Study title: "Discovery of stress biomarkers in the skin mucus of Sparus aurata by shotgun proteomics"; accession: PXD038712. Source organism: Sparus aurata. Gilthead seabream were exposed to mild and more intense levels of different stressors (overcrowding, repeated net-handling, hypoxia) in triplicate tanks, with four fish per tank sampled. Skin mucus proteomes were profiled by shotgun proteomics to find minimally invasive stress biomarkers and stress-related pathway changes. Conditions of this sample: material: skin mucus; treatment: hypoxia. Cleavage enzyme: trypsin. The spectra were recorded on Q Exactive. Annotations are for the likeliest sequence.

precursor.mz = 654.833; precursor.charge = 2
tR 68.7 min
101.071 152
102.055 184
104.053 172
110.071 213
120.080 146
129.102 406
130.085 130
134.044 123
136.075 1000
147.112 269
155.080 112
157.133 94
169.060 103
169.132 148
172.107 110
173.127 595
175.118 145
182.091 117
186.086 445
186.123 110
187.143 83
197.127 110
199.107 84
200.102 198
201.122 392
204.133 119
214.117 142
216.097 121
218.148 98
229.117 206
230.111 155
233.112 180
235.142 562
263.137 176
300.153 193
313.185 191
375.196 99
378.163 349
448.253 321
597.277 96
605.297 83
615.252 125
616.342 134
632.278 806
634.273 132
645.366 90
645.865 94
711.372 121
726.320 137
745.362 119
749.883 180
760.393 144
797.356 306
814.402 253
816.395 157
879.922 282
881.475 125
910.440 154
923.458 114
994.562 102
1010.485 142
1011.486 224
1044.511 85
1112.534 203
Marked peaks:
y1 175.118
y4 597.277
y5 726.320
y6 797.356
y7 910.440
y8 1011.486
y9 1112.534
y10^2 605.297
b2 197.127
a2 169.132
PTT internal 300.153
Imm-E 102.055
Imm-Y 136.075
Best match: VPTTLAEYC(+57.02)VR - 0.99
Elemental formula: C57H93N15O18S | Calculated monoisotopic mass: 1307.6544 Da | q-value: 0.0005 | From protein: E2 ubiquitin-conjugating enzyme (LOC115573386, A0A671X667) | Protein positions: 186-196 | Species: Sparus aurata | Residues whose order the peaks leave open: Y8-V10